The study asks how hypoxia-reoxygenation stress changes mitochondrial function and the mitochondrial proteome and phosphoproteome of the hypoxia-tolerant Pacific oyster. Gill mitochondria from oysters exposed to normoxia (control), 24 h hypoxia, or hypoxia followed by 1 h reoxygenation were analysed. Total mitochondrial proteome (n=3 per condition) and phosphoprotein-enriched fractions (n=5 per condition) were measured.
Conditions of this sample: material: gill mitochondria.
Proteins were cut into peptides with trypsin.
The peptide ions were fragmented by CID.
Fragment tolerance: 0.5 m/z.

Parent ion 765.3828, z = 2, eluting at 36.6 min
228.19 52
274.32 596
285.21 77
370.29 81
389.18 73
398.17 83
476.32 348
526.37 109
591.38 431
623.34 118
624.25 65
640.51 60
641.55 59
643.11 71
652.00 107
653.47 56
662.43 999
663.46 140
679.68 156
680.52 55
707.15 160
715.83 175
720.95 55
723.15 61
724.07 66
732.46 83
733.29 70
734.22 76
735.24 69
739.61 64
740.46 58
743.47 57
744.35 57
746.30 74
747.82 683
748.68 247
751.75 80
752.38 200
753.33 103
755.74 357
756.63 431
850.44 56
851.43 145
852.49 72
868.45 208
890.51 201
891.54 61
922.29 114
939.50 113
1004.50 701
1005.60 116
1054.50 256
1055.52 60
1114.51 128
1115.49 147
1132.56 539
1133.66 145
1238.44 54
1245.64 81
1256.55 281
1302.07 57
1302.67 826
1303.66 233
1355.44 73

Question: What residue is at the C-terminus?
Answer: Arginine, symbol R.

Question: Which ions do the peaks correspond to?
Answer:
- b2, 228.19
- y2, 274.32
- b3, 285.21
- a4, 370.29
- y3, 389.18
- b4, 398.17
- y4, 476.32
- b5, 526.37
- y5, 591.38
- b6-17, 623.34
- b6, 640.51
- y12^2+, 652.00
- y6, 662.43
- y6 isotope, 663.46
- y13^2+, 715.83
- y7-18, 743.47
- b7-17, 752.38
- b7-17 isotope, 753.33
- precursor-18^2+, 756.63
- b8-18, 850.44
- b8-17, 851.43
- b8-17 isotope, 852.49
- b8, 868.45
- y8, 890.51
- y8 isotope, 891.54
- b9, 939.50
- y9, 1004.50
- y9 isotope, 1005.60
- b10, 1054.50
- b10 isotope, 1055.52
- y10-18, 1114.51
- y10-17, 1115.49
- y10, 1132.56
- y10 isotope, 1133.66
- y11, 1245.64
- b12, 1256.55
- y12, 1302.67
- y12 isotope, 1303.66

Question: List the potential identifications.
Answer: VQGLQNEVADSDVR - 99%

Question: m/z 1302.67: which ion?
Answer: The peak at m/z 1302.67 is y12: the last 12 residues (GLQNEVADSDVR), charge 1+.

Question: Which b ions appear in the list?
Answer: b2, b3, b4, b5, b6, b8, b9, b10 and b12.

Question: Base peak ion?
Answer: Peak m/z 662.43 -> y6: the last 6 residues (ADSDVR), charge 1+.

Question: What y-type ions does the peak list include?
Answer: y2, y3, y4, y5, y6, y8, y9, y10, y11, y12 and y13.